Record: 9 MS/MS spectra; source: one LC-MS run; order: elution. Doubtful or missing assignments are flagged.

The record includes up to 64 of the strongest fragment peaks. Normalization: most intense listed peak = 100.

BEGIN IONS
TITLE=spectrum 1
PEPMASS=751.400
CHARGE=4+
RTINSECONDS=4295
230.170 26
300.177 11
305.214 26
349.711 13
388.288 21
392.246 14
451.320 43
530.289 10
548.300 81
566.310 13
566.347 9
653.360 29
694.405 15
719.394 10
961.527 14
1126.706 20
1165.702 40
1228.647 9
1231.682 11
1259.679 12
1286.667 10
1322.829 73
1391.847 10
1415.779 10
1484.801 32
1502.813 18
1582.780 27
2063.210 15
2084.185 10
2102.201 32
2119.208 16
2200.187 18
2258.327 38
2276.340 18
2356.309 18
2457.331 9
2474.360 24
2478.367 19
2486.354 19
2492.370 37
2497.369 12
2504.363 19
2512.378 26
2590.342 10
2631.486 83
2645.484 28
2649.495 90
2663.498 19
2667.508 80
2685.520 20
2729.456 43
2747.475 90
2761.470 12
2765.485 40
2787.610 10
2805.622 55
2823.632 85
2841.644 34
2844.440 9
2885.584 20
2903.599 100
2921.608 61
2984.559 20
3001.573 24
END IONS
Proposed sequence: (+304.21)-SSSPVT(+79.97)ELTARS(+79.97)PVK(+304.21)QDK(+304.21) (confidence 50%); else (+304.21)-SSS(+79.97)PVTELTARS(+79.97)PVK(+304.21)QDK(+304.21) (confidence 35%); else (+304.21)-SS(+79.97)SPVTELTARS(+79.97)PVK(+304.21)QDK(+304.21) (confidence 5%)
Annotation (first sequence): intact tag (305.21) | b1 (392.25) | y1 (451.32) | b3-H2O (548.30) | b3 (566.31) | y2 (566.35) | y3 (694.41) | y4 (1126.71) | b10-H3PO4 (1259.68) | y6 (1322.83) | y7-H3PO4 (1391.85) | b11-H3PO4 (1415.78) | b12-H3PO4 (1582.78)

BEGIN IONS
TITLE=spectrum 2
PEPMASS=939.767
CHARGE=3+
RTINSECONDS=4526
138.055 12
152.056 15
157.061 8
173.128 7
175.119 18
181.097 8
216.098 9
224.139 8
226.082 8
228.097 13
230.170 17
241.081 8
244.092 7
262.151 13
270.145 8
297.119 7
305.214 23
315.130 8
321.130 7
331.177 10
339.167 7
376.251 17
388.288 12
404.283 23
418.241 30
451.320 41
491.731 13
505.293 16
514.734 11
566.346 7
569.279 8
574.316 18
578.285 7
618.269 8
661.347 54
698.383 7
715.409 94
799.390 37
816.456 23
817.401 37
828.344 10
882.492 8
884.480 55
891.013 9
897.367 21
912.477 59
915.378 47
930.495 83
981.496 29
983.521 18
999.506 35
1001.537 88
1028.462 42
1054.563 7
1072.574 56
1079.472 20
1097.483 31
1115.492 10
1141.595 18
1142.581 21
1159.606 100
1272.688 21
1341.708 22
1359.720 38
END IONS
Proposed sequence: (+304.21)-AES(+79.97)SS(+79.97)SISSSASLSAANTPTVGVSR (confidence 50%); else (+304.21)-AES(+79.97)SSS(+79.97)ISSSASLSAANTPTVGVSR (confidence 35%); else (+304.21)-AESS(+79.97)S(+79.97)SISSSASLSAANTPTVGVSR (confidence 5%)
Annotation (first sequence): y1 (175.12) | internal NT (216.10) | y2 (262.15) | intact tag (305.21) | b1 (376.25) | y4 (418.24) | b2 (505.29) | b3-H3PO4 (574.32) | b4-H3PO4 (661.35) | y7-NH3 (698.38) | y7 (715.41) | y8 (816.46) | b5-H3PO4 (828.34) | b6-H3PO4 (915.38) | y9 (930.50) | y10-H2O (983.52) | y10 (1001.54) | b7-H3PO4 (1028.46) | y11-H2O (1054.56) | y11 (1072.57) | b8-H3PO4 (1115.49) | y12-H2O (1141.60) | y12-NH3 (1142.58) | y12 (1159.61) | y13 (1272.69) | y14-H2O (1341.71) | y14 (1359.72)

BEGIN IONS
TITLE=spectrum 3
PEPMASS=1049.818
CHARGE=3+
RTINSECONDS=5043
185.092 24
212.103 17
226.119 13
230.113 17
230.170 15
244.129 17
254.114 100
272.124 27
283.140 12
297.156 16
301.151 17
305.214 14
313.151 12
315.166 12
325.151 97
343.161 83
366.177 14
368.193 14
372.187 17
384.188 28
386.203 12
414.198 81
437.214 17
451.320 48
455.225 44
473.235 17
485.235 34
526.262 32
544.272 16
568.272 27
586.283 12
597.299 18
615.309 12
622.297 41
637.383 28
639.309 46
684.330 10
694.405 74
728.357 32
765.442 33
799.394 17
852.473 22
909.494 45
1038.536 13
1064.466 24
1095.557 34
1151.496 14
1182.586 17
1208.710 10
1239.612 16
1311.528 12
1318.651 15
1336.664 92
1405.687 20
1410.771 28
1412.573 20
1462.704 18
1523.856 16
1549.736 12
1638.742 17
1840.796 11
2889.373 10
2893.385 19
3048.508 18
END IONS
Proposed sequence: (+42.01)-AASAAATAAASAATAASAASGS(+79.97)PGSGEGSAGGEK(+304.21) (confidence 70%); else (+42.01)-AASAAATAAAS(+79.97)AATAASAASGSPGSGEGSAGGEK(+304.21) (confidence 15%)
Annotation (first sequence): b2 (185.09) | internal ASA-H2O (212.10) | internal ASA (230.11) | a3 (244.13) | b3-H2O (254.11) | b3 (272.12) | internal ASAA (301.15) | intact tag (305.21) | a4 (315.17) | b4-H2O (325.15) | b4 (343.16) | a5 (386.20) | b5 (414.20) | y1 (451.32) | b6 (485.24) | b7-H2O (568.27) | b7 (586.28) | y3 (637.38) | b8-H2O (639.31) | y4 (694.41) | b9 (728.36) | y5 (765.44) | b10 (799.39) | y6 (852.47) | y7 (909.49) | y8 (1038.54) | y9 (1095.56) | y10 (1182.59) | y11 (1239.61) | y12-H2O (1318.65) | y12 (1336.66) | y13-H3PO4 (1405.69) | y14-H3PO4 (1462.70) | y15-H3PO4 (1549.74)

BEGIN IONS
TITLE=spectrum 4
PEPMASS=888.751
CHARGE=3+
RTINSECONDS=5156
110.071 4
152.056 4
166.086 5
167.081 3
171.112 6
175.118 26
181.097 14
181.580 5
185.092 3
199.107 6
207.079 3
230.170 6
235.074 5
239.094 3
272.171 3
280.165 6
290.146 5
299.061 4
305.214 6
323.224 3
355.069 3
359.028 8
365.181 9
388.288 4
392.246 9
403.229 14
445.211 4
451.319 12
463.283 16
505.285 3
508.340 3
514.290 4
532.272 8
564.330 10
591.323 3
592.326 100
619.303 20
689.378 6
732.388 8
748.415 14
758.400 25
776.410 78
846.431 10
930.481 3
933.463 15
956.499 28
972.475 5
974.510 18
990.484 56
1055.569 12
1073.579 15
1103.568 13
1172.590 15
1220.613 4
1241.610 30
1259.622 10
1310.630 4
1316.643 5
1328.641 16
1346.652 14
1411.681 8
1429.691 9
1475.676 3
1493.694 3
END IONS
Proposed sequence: (+304.21)-SAEPSPTVM(+15.99)SSS(+79.97)LGSNLSELDR (confidence 85%); else (+304.21)-SAEPSPTVM(+15.99)SS(+79.97)SLGSNLSELDR (confidence 10%)
Annotation (first sequence): internal PS-H2O (167.08) | internal LG (171.11) | y1 (175.12) | internal PT-H2O (181.10) | internal PS (185.09) | internal PT (199.11) | internal M(+15.99)S-CO (207.08) | internal M(+15.99)S (235.07) | y2 (290.15) | intact tag (305.21) | b1 (392.25) | y3 (403.23) | internal PTVM(+15.99) (445.21) | b2 (463.28) | y4 (532.27) | a3 (564.33) | b3 (592.33) | y5 (619.30) | b4 (689.38) | y6 (732.39) | a5 (748.42) | b5-H2O (758.40) | b5 (776.41) | y7 (846.43) | y8 (933.46) | b7-H2O (956.50) | y9-H2O (972.48) | b7 (974.51) | y9 (990.48) | b8-H2O (1055.57) | b8 (1073.58) | y10 (1103.57) | y11-H3PO4 (1172.59) | b9 (1220.61) | y12-H3PO4 (1259.62) | y13-H3PO4 (1346.65) | y14-H3PO4 (1493.69)

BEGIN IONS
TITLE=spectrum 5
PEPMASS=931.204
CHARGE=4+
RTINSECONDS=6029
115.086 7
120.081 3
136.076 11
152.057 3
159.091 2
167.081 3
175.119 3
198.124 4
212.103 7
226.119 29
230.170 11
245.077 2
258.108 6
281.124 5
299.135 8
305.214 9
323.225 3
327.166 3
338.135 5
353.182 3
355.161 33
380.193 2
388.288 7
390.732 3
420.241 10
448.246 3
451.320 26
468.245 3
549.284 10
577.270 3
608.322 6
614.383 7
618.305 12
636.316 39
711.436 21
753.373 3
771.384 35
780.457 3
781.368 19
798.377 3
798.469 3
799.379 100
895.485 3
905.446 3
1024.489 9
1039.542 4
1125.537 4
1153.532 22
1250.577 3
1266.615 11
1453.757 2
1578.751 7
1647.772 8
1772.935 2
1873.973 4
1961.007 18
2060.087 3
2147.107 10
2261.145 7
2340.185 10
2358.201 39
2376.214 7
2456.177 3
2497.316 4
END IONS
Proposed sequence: (+304.21)-DESYPQELPNSVSTYRPFGLGSDS(+79.97)PYK(+304.21) (confidence 95%)
Annotation: F immonium (120.08) | Y immonium (136.08) | internal PQ-CO (198.12) | internal PN (212.10) | internal PQ (226.12) | internal QE (258.11) | internal PNS-H2O (281.12) | internal PNS (299.14) | intact tag (305.21) | internal PQE (355.16) | y4-H3PO4^2 (390.73) | b1 (420.24) | y5-H3PO4^2 (448.25) | y1 (451.32) | internal PQEL (468.25) | b2 (549.28) | a3 (608.32) | y2 (614.38) | b3-H2O (618.31) | b3 (636.32) | y3 (711.44) | a4 (771.38) | y4-H3PO4 (780.46) | b4-H2O (781.37) | b4 (799.38) | y5-H3PO4 (895.49) | b6 (1024.49) | y7-H3PO4 (1039.54) | a7 (1125.54) | b7 (1153.53) | b8 (1266.62) | y11-H3PO4 (1453.76) | y25-NH3^2 (1578.75) | y13-H3PO4 (1772.94) | y14-H3PO4 (1873.97) | y15-H3PO4 (1961.01) | y16-H3PO4 (2060.09) | y17-H3PO4 (2147.11) | y18-H3PO4 (2261.15) | y19-H3PO4 (2358.20) | y19 (2456.18)

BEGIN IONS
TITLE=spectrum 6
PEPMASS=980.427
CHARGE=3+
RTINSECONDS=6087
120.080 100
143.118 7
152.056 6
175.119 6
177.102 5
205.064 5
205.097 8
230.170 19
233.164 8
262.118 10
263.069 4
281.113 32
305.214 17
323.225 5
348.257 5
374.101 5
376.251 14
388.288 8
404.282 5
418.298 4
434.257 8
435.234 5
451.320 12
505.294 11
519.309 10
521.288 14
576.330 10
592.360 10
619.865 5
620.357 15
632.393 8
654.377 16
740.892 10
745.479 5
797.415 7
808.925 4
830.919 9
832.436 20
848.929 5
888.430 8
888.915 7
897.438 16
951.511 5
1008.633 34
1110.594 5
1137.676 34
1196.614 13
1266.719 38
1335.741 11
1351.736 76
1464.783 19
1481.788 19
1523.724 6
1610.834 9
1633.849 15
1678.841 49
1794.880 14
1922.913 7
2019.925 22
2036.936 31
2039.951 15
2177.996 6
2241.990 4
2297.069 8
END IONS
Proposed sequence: (+304.21)-AEAK(+304.21)EES(+79.97)EESDEDM(+15.99)GFGLFD (confidence 90%); else (+304.21)-AEAK(+304.21)EESEES(+79.97)DEDM(+15.99)GFGLFD (confidence 5%)
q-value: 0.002
Annotation (first sequence): F immonium (120.08) | internal GFG (262.12) | y2 (281.11) | intact tag (305.21) | a1 (348.26) | b1 (376.25) | b2 (505.29) | b3 (576.33) | b9-H3PO4^2 (797.42) | b4 (1008.63) | b5 (1137.68) | b6 (1266.72) | b7-H3PO4 (1335.74) | b8-H3PO4 (1464.78) | b13-H3PO4 (2039.95)

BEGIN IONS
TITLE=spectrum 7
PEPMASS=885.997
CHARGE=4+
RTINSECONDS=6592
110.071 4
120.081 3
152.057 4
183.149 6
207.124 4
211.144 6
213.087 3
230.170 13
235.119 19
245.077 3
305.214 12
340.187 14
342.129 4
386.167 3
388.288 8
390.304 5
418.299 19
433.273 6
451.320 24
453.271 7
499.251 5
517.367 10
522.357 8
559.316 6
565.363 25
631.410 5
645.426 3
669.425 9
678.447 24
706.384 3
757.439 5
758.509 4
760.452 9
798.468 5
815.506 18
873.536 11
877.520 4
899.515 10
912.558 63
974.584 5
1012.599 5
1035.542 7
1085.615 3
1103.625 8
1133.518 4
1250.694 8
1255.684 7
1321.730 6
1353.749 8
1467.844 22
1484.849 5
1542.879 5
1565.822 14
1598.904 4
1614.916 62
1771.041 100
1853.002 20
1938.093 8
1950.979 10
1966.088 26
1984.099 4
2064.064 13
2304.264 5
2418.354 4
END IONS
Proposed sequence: (+304.21)-QGS(+79.97)FTIDK(+304.21)PSSNIPIELIPHINK(+304.21) (confidence 90%); else (+304.21)-QGSFT(+79.97)IDK(+304.21)PSSNIPIELIPHINK(+304.21) (confidence 10%)
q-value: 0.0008
Annotation (first sequence): H immonium (110.07) | F immonium (120.08) | intact tag (305.21) | internal PIE (340.19) | internal PSSN (386.17) | b1 (433.27) | y1 (451.32) | internal IPIE (453.27) | internal PSSNI (499.25) | b3-H3PO4 (559.32) | y2 (565.36) | y3 (678.45) | b4-H3PO4 (706.38) | y4 (815.51) | y5 (912.56) | b7-H3PO4 (1035.54) | b7 (1133.52) | b8-H3PO4 (1467.84) | b8 (1565.82) | b12-H3PO4 (1853.00) | b12 (1950.98) | b13-H3PO4 (1966.09) | b13 (2064.06) | b17-H3PO4 (2418.35)

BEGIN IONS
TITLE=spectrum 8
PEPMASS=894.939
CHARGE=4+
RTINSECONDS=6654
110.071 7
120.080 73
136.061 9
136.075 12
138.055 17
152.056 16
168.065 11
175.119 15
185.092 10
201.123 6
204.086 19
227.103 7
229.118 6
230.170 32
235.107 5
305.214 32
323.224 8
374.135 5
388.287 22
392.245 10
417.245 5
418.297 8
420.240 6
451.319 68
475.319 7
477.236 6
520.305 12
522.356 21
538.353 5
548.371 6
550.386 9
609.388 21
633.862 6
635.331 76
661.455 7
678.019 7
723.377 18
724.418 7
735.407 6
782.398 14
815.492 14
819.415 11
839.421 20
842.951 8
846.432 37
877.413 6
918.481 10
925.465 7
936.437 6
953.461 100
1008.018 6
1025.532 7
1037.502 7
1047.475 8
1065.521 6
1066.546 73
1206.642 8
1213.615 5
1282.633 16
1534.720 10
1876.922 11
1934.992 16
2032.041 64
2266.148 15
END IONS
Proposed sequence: (+304.21)-SQDFGNLFSFPSYSQK(+304.21)S(+79.97)EDDSAK(+304.21) (confidence 95%)
Annotation: F immonium (120.08) | Y immonium (136.08) | internal PS (185.09) | internal FS (235.11) | intact tag (305.21) | b1 (392.25) | y1 (451.32) | b2 (520.31) | y2 (522.36) | y3 (609.39) | b3 (635.33) | y4 (724.42) | y8-H3PO4^2 (735.41) | b4 (782.40) | b5 (839.42) | y10-H3PO4^2 (842.95) | a6 (925.47) | b6-NH3 (936.44) | b6 (953.46) | y7-H3PO4 (1037.50) | y13^2 (1065.52) | b7 (1066.55) | b8 (1213.62) | b9-H2O (1282.63) | y12-H3PO4 (1934.99) | y13-H3PO4 (2032.04) | y15-H3PO4 (2266.15)

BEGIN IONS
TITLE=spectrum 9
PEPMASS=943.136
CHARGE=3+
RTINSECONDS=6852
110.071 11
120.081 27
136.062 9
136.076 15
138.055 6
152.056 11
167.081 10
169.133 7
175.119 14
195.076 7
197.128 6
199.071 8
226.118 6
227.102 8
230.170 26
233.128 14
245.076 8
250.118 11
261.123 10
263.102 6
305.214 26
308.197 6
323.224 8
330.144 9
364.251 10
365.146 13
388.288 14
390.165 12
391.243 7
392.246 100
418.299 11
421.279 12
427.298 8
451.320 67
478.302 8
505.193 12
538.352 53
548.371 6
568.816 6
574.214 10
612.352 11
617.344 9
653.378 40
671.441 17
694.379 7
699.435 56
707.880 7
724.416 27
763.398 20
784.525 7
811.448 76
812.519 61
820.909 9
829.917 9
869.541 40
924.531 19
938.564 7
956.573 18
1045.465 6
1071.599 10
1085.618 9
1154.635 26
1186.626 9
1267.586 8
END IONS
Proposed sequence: (+304.21)-SPPLLGSES(+79.97)PYEDFLSADSK(+304.21) (confidence 99%)
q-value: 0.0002
Annotation: F immonium (120.08) | Y immonium (136.08) | internal PY-CO (233.13) | internal ED (245.08) | internal PY (261.12) | internal DF (263.10) | intact tag (305.21) | internal PPL (308.20) | a1 (364.25) | internal PYE (390.17) | b1 (392.25) | internal PPLL (421.28) | y1 (451.32) | internal PPLLG (478.30) | internal PYED (505.19) | y2 (538.35) | y3 (653.38) | a4 (671.44) | b4 (699.44) | y4 (724.42) | a5 (784.53) | y5 (811.45) | b5 (812.52) | b6 (869.54) | y6 (924.53) | b7-H2O (938.56) | b7 (956.57) | y7 (1071.60) | b8 (1085.62) | b9-H3PO4 (1154.64) | y8 (1186.63)

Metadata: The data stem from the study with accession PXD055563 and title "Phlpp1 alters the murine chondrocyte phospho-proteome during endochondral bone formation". The sample material stems from Mus musculus. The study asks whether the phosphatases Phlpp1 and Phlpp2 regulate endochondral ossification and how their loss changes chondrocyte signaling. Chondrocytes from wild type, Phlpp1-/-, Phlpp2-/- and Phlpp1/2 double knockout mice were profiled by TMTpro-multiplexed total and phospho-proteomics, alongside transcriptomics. Sample details: material: chondrocytes; extract: phosphopeptide enriched (Fe-NTA); fraction: 09. Cleavage enzyme: trypsin. Spectrometer: Orbitrap Fusion Lumos.